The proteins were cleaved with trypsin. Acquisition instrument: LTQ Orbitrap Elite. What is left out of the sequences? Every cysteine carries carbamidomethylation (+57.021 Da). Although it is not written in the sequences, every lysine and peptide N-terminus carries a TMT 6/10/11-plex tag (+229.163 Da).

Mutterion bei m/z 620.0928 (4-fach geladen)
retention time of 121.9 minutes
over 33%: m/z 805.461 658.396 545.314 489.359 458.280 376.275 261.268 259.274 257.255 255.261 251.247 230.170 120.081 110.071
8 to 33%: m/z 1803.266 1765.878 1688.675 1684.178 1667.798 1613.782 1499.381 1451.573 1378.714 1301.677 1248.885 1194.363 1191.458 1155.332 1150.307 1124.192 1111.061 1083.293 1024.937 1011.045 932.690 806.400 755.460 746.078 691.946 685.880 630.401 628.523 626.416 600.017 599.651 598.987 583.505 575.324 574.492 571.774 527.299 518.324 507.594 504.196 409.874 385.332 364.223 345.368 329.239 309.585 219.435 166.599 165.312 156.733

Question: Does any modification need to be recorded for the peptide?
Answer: No, none to report.

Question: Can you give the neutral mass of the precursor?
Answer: Neutral mass: 2476.342 Da; formula: (m/z − 1.00728) × 4.

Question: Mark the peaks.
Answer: 110.071 is immonium H, 120.081 is immonium F, 230.170 is whole tag, 329.239 is b(1), 376.275 is y(1), 458.280 is b(2), 489.359 is y(2), 527.299 is b(3)-H2O, 545.314 is b(3), 626.416 is y(3), 630.401 is a(4), 658.396 is b(4), 755.460 is y(4), 805.461 is b(5)

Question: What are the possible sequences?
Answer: VESLFTDDDKNEHLK
How sure: confident

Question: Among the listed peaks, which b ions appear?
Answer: b1, b2, b3, b4 and b5.

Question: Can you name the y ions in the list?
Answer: y1, y2, y3 and y4.